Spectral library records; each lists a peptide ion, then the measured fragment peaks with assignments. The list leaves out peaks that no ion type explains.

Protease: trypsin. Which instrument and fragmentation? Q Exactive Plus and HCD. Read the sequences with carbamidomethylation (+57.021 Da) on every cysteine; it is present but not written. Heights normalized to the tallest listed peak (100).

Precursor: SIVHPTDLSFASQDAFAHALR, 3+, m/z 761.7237
157.134	15	AL-CO internal
158.092	17	y(1)-NH3
159.076	21	AS internal
173.128	99	a(2)
175.119	100	y(1)
185.128	19	AL internal
185.165	16	IV-CO internal
191.118	25	FA-CO internal
201.124	80	b(2)
209.104	47	AH internal
209.140	39	VH-CO internal
213.160	50	IV internal
216.098	34	SQ internal
219.113	17	FA internal
235.121	68	HP internal
237.135	36	VH internal
244.093	22	QD internal
248.653	25	y(4)++
280.140	17	AHA internal
288.203	34	y(2)
296.125	24	PTD-H2O internal
314.135	79	PTD internal
331.125	41	SQD internal
359.241	58	y(3)
402.162	17	ASQD internal
409.258	47	a(4)
437.251	92	b(4)
496.299	63	y(4)
567.336	98	y(5)
714.405	60	y(6)
750.381	27	b(7)
785.441	79	y(7)
863.460	20	b(8)
900.467	71	y(8)
932.482	69	b(9)-H2O
950.489	49	b(9)
1011.508	16	y(9)-NH3
1028.523	27	y(9)
1097.560	19	b(10)
1115.564	45	y(10)
1168.597	17	b(11)
1186.594	23	y(11)
Conf.: 99%

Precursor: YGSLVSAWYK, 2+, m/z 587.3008
84.081	16	imm(K-NH3)
86.097	64	imm(L/I)
129.102	22	y(1)-H2O
130.086	7	y(1)-NH3
136.076	100	imm(Y)
147.113	11	y(1)
159.092	29	imm(W)
173.128	15	SL-CO internal
193.097	7	a(2)
201.123	7	SL internal
221.092	20	b(2)
240.134	6	GSL-H2O internal
258.146	1	GSL internal
290.114	6	b(3)-H2O
308.125	8	b(3)
310.176	12	y(2)
345.156	6	SAW internal
496.255	4	y(3)
567.291	1	y(4)
654.324	8	y(5)
753.393	8	y(6)
1010.524	3	y(9)
Conf.: 99%

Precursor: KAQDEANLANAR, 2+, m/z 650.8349
101.072	55	imm(Q)
101.108	28	a(1)
102.055	8	imm(E)
112.087	12	imm(R-NH3)
158.093	28	y(1)-NH3
175.119	100	y(1)
182.130	12	b(2)-H2O
183.113	11	b(2)-NH3
200.140	12	b(2)
246.156	9	y(2)
257.125	9	ANA internal
310.188	26	b(3)-H2O
343.170	12	y(3)-NH3
360.198	9	y(3)
431.238	16	y(4)
443.225	13	b(4)
658.363	30	y(6)
729.399	42	y(7)
858.445	50	y(8)
973.470	56	y(9)
1101.523	35	y(10)
1172.570	51	y(11)
Conf.: 99%